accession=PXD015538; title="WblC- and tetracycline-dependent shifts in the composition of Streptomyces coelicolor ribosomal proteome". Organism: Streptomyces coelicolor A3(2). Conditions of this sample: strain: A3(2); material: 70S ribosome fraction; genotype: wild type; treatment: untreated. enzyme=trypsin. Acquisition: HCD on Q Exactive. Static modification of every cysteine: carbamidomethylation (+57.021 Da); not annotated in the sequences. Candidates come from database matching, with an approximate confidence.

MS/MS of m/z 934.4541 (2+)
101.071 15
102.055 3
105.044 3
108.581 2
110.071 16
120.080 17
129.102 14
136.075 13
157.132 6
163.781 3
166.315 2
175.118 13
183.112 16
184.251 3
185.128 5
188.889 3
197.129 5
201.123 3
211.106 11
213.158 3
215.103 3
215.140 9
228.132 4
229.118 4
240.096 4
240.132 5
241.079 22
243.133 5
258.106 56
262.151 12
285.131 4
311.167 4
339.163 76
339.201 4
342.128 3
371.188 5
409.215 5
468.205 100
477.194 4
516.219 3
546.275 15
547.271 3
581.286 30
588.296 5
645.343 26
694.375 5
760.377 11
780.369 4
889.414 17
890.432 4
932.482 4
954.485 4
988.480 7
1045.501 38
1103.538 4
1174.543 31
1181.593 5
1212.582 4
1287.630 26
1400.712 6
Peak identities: 175.118 is y(1); 262.151 is y(2); 409.215 is y(3); 546.275 is y(4); 645.343 is y(5); 760.377 is y(6); 889.414 is y(7); 988.480 is y(8); 1045.501 is y(9); 1174.543 is y(10); 1287.630 is y(11); 1400.712 is y(12); 211.106 is b(2); 339.163 is b(3); 468.205 is b(4); 581.286 is b(5); 694.375 is b(6); 183.112 is a(2); 311.167 is a(3); 201.123 is internal VE-CO; 215.103 is internal DV; 215.140 is internal EI-CO; 228.132 is internal VQ; 229.118 is internal VE; 240.096 is internal QE-H2O; 243.133 is internal EI; 258.106 is internal QE; 285.131 is internal HF; 371.188 is internal QEI; 101.071 is immonium Q; 102.055 is immonium E; 110.071 is immonium H; 120.080 is immonium F
Match: [Gln->pyro-Glu]-QVQEILEGVEDVHFSR (prob. 99%)
Molecular formula: C82H126N22O28; Mass error: -9.4 ppm; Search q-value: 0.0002; Precursor neutral mass: 1866.894 Da; Order not shown by the fragments: Q1-V2